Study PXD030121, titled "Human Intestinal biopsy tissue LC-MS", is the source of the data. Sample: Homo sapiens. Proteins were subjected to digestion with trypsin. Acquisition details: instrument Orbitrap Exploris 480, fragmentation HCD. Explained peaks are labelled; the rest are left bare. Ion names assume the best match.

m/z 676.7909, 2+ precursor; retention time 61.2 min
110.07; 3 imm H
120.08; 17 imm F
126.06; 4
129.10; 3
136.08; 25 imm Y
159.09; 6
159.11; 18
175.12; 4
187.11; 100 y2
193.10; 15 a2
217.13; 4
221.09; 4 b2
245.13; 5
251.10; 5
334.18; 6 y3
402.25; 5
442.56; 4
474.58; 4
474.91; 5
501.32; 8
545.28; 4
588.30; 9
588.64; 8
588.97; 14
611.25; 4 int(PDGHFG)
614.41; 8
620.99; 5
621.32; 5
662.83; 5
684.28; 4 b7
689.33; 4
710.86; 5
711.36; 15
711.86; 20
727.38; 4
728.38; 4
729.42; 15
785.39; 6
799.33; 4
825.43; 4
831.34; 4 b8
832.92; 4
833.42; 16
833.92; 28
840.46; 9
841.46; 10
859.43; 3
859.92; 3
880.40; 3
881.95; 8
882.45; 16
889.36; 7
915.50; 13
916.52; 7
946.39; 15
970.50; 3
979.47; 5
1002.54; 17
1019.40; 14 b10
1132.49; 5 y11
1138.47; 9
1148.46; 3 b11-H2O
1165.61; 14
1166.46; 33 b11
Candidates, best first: {"GYGPDGHFGMFPA": "65%", "something else": "35%"}
Precursor neutral mass: 1351.567 Da